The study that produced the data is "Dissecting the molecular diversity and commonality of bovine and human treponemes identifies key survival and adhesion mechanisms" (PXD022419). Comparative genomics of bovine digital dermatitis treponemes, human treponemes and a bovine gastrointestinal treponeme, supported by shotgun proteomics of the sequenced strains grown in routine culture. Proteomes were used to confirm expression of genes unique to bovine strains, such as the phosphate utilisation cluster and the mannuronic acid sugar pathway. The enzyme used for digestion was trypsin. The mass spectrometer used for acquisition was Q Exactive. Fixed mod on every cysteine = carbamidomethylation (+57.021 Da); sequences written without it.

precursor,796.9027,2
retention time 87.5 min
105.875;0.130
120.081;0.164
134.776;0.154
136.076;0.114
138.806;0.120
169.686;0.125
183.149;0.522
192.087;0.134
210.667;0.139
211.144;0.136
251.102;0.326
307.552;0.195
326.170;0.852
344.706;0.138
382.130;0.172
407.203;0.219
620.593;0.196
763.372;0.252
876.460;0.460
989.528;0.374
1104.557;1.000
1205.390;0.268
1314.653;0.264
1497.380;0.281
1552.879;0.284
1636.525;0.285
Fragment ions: 407.203 [y_3]; 763.372 [y_6]; 876.460 [y_7]; 989.528 [y_8]; 1104.557 [y_9]; 251.102 [a_2]; 326.170 [PLD internal]; 136.076 [immonium Y]
Top hit: DYPLDILNELTMR [probable, 90%]
Modifications: none
Calculated monoisotopic mass: 1591.7916 Da
Mass error: -0.5 ppm
Intensity explained: 49%
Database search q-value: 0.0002
Source protein: Autotransporter domain-containing protein (HMPREF9195_01204, A0AA87NRW3)
Order not fixed by the main ion series: D1-L4, N8-L10, T11-R13